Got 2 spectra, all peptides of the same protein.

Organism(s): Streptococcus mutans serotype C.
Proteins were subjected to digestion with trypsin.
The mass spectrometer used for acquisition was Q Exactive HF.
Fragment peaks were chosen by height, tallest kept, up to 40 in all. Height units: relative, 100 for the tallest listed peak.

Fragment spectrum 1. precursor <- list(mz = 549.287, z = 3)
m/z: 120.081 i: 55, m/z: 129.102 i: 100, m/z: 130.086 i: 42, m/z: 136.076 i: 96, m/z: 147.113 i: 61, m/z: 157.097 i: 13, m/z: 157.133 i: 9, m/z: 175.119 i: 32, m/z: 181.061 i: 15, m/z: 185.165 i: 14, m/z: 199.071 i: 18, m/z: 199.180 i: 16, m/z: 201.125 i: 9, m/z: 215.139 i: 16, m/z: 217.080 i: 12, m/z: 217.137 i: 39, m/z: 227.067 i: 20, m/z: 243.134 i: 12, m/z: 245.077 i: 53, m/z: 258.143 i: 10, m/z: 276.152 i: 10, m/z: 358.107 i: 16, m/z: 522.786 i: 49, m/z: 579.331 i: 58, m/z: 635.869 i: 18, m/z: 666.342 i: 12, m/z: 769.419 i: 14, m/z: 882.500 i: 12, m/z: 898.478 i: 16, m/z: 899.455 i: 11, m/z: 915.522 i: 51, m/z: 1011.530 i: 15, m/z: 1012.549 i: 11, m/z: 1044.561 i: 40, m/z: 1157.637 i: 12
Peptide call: EDMIIEQIREIEK (99%)
Annotation:
mz,ion
147.11,y_1
276.15,y_2
915.52,y_7
1044.56,y_8
522.79,y_8^2
1157.64,y_9
579.33,y_9^2
635.87,y_10^2
245.08,b_2
129.10,y_1-H2O
130.09,y_1-NH3
258.14,y_2-H2O
227.07,b_2-H2O
358.11,b_3-H2O
217.08,a_2
215.14,int(IE-CO)
243.13,int(IE)

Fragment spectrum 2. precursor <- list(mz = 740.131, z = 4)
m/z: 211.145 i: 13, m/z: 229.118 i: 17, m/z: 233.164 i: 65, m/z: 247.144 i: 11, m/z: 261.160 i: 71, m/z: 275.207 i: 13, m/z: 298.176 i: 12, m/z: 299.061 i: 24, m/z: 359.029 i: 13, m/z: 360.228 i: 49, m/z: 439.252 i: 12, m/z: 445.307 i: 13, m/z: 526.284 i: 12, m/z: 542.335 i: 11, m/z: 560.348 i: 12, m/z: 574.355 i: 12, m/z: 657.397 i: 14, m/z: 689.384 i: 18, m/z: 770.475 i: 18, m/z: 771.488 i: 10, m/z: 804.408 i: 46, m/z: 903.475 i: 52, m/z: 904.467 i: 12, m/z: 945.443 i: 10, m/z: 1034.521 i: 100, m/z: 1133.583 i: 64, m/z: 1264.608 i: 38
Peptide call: LFVLSPIIDAFFDNTMVMVDDEAVKK (99%)
Annotation:
mz,ion
275.21,y_2
445.31,y_4
574.36,y_5
689.38,y_6
804.41,y_7
903.48,y_8
1034.52,y_9
1133.58,y_10
1264.61,y_11
261.16,b_2
360.23,b_3
560.35,b_5
657.40,b_6
770.48,b_7
542.34,b_5-H2O
233.16,a_2
211.15,int(PI)
229.12,int(ID)
247.14,int(FV)
298.18,int(LSP)
439.25,int(PIID)

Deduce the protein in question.
Glycine--tRNA ligase beta subunit (glyS, Q8CWY5).

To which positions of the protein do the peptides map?
EDMIIEQIREIEK (219-231), LFVLSPIIDAFFDNTMVMVDDEAVKK (629-654).

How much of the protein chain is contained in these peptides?
Coverage 6% (39/679 residues).